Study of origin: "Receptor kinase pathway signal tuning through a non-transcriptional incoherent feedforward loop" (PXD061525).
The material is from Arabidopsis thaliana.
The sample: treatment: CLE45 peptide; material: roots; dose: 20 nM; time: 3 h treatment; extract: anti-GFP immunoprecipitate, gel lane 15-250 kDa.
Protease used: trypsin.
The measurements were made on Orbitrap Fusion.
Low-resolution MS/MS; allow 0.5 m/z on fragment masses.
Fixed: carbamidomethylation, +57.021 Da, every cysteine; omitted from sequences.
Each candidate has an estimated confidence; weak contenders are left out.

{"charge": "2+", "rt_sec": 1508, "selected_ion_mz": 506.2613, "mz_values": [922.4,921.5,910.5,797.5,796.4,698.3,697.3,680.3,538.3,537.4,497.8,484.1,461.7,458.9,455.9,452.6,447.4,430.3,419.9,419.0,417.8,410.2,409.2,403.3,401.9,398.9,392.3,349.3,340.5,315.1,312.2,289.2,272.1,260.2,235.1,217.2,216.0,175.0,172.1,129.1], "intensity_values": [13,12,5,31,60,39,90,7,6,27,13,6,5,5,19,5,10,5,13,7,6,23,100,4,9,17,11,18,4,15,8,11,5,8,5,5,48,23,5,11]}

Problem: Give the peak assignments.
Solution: y1 (175.0), y2 (312.2), y3 (409.2), y4 (537.4), y5 (697.3), y5 2+ (349.3), y6 (796.4), y6 2+ (398.9), y7 (910.5), y7 2+ (455.9), b2 (216.0), b3 (315.1), y5-NH3 (680.3), y3 isotope (410.2), y4 isotope (538.3), y5 isotope (698.3), y6 isotope (797.5)

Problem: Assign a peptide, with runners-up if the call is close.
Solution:
#1 TNVCKPHR [0.99]

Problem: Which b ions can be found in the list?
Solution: b2 and b3.

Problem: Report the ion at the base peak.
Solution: It is y3 at m/z 409.2: the last 3 residues (PHR), charge 1+.